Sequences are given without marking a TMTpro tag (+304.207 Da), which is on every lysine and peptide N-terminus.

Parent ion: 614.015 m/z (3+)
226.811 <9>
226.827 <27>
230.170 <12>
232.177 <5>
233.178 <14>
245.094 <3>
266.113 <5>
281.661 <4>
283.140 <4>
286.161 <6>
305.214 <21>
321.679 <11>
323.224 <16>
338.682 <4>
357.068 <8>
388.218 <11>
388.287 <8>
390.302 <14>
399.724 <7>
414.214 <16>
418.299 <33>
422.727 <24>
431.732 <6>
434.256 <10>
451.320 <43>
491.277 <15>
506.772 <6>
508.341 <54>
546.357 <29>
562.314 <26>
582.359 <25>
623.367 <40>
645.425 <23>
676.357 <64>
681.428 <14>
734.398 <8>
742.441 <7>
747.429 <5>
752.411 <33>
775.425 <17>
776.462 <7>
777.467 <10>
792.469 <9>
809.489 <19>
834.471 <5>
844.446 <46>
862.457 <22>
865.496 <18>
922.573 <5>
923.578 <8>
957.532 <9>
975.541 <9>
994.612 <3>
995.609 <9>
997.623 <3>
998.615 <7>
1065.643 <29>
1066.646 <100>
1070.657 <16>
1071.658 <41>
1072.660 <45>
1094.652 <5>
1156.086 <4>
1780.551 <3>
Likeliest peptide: EGANVSIIEN[Deamidated]GK
Probability: 99%
Chemical formula: C67[13C]14H136N16[15N]4O27 | Intensity explained: 39% | Cleavages seen: 11 of 11 | Measured neutral mass: 1839.023 Da | Order not shown by the fragments: none
Matched peaks:
- tag ion, 305.214
- b1, 434.256
- y1, 451.320
- b2, 491.277
- y2, 508.341
- b3, 562.314
- y3, 623.367
- b4, 676.357
- y4-H2O, 734.398
- a5, 747.429
- y4, 752.411
- b5, 775.425
- b6-H2O, 844.446
- b6, 862.457
- y5, 865.496
- b7-H2O, 957.532
- b7, 975.541

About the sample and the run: The sample was digested using trypsin. MS/MS acquired on Orbitrap Fusion Lumos.